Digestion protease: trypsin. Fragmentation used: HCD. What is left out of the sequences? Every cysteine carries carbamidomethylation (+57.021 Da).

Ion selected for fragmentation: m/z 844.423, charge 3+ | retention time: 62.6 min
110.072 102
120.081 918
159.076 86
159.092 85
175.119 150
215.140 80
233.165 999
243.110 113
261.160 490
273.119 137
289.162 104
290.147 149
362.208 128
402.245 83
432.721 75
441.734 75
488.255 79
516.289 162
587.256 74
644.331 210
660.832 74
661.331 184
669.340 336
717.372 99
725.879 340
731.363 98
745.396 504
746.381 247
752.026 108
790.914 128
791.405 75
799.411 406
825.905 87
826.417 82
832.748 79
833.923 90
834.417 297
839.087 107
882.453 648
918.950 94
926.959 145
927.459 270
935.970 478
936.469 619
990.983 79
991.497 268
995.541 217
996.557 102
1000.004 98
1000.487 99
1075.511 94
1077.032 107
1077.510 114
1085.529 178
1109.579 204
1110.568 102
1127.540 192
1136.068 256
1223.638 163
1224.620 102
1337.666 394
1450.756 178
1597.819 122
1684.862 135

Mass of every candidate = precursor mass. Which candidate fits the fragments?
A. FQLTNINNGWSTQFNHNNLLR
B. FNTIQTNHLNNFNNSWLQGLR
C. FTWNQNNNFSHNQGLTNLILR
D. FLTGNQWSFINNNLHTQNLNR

Answer: D

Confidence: very high
Marked peaks: a2 233.165; imm. F 120.081; y7 882.453; y15^2 isotope 936.469; y6 745.396; b2 261.160; y15^2 935.970; y13^2 799.411; y11 1337.666; y12^2 725.879; y11^2 669.340; y14-NH3^2 834.417; y15-NH3^2 927.459; y16-NH3^2 991.497; y19^2 1136.068; y8 995.541; y9 1109.579; y19-NH3^2 1127.540; b6 661.331; y18^2 1085.529; y12 1450.756; y10 1223.638; y4 516.289; y1 175.119; y15-H2O^2 926.959; internal-TGN 273.119; y14 1684.862; b3 362.208; y13 1597.819; internal-NQ 243.110; y18-NH3^2 1077.032; y2 289.162; imm. H 110.072; y12-NH3^2 717.372; y16^2 1000.004; y14-H2O^2 833.923; internal-TG 159.076; imm. W 159.092; y3 402.245; internal-LT 215.140; y16-H2O^2 990.983; y7-H2O^2 432.721; y7^2 441.734; y11-NH3^2 660.832